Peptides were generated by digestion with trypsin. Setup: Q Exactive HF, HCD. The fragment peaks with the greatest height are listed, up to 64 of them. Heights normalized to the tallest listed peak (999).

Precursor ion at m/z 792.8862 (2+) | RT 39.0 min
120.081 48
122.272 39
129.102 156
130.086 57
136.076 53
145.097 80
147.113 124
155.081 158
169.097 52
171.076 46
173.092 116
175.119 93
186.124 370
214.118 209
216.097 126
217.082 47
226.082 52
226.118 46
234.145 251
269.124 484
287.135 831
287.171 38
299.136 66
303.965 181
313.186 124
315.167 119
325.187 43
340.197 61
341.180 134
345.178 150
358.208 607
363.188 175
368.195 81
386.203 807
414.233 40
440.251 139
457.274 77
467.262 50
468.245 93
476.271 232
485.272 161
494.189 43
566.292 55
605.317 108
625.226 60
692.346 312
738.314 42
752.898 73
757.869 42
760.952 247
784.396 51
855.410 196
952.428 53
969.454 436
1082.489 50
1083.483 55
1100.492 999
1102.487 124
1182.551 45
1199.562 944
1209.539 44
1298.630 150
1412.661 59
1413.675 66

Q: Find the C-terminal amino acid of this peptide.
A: Residue: lysine (K).

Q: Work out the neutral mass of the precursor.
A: With 1.00728 as the proton mass, (m/z − 1.00728) × 2 = 1583.758 Da.

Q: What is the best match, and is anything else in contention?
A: ATNVVMNYSEIESK 0.99

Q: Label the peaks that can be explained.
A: {"147.113": "y1", "234.145": "y2", "363.188": "y3", "476.271": "y4", "605.317": "y5", "692.346": "y6", "855.410": "y7", "969.454": "y8", "1100.492": "y9", "1199.562": "y10", "1298.630": "y11", "1412.661": "y12", "173.092": "b2", "287.135": "b3", "386.203": "b4", "485.272": "b5", "129.102": "y1-H2O", "130.086": "y1-NH3", "345.178": "y3-H2O", "952.428": "y8-NH3", "1082.489": "y9-H2O", "155.081": "b2-H2O", "269.124": "b3-H2O", "368.195": "b4-H2O", "467.262": "b5-H2O", "468.245": "b5-NH3", "145.097": "a2", "358.208": "a4", "457.274": "a5", "186.124": "int(NV-CO)", "214.118": "int(NV)", "216.097": "int(TN)", "217.082": "int(SE)", "313.186": "int(NVV)", "315.167": "int(TNV)", "414.233": "int(TNVV)", "494.189": "int(NYSE)", "136.076": "imm. Y", "1083.483": "y9-H2O M+1", "1413.675": "y12 M+1"}

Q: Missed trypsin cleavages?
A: None.